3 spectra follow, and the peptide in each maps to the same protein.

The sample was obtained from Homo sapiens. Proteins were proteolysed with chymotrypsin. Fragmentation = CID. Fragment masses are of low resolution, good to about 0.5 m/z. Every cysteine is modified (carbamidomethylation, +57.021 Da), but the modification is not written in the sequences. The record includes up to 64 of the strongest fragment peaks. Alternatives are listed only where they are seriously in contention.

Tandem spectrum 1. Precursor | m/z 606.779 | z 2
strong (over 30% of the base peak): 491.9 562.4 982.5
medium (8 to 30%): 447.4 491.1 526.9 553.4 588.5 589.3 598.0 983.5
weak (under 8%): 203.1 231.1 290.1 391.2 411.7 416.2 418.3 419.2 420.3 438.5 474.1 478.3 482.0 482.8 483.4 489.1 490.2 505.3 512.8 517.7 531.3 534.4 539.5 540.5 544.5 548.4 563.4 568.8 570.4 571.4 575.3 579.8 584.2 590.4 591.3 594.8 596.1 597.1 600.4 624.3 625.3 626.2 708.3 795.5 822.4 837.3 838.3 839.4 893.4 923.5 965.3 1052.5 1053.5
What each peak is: y4 = 418.3; y5 = 505.3; y10 = 982.5; y10++ = 491.9; b2 = 231.1; b7 = 708.3; b8 = 795.5; b9 = 923.5; b10 = 1052.5; b10++ = 526.9; b11++ = 562.4; b11-H2O++ = 553.4; a2 = 203.1; prec-H2O++ = 598.0; y10 M+1 = 983.5; b10 M+1 = 1053.5
ID: TEPGSHVSQEAA, 0.99

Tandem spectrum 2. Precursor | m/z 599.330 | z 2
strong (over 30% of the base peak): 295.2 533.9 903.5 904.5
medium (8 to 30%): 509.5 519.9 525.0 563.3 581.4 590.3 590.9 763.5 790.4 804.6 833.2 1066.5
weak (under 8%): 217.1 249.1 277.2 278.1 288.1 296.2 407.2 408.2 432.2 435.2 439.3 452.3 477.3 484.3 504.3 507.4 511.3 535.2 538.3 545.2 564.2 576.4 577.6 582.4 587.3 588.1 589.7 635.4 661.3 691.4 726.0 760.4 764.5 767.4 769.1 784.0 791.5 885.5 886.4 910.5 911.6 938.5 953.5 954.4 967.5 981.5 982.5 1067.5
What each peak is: y2 = 295.2; y3 = 408.2; y4 = 507.4; y5 = 635.4; y6 = 763.5; y7 = 910.5; y8 = 981.5; b2 = 217.1; b3 = 288.1; b4 = 435.2; b5 = 563.3; b6 = 691.4; b7 = 790.4; b8 = 903.5; b9 = 1066.5; b9++ = 533.9; y2-H2O = 277.2; b5-H2O = 545.2; b8-H2O = 885.5; a4 = 407.2; prec-H2O++ = 590.3; b5 M+1 = 564.2; y6 M+1 = 764.5; b7 M+1 = 791.5; b8 M+1 = 904.5; y7 M+1 = 911.6; y8 M+1 = 982.5; b9 M+1 = 1067.5
ID: TDAFQKVIYL, 0.99

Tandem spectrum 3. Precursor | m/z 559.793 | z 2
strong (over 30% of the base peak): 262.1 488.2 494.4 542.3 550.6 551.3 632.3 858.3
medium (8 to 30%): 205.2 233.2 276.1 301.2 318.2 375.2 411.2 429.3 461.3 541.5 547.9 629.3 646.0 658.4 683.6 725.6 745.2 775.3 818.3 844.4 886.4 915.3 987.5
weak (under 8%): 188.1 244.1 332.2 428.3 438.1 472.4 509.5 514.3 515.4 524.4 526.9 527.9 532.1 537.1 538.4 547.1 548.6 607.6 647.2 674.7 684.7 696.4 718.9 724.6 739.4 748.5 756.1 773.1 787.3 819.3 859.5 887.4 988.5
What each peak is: y2 = 233.2; y3 = 332.2; y4 = 461.3; y7 = 775.3; b4 = 472.4; b6 = 658.4; b7 = 787.3; b8 = 886.4; y6-H2O = 629.3; y9 or b9 = 987.5; prec-H2O++ = 550.6; b8 M+1 = 887.4
ID: MIVQGEEVTL, 0.95

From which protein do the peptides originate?
Collagen alpha-1(XV) chain (COL15A1, P39059).

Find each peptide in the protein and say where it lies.
TDAFQKVIYL (111-120), TEPGSHVSQEAA (139-150), MIVQGEEVTL (166-175).

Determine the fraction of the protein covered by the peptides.
2% coverage, from 32 of 1388 residues.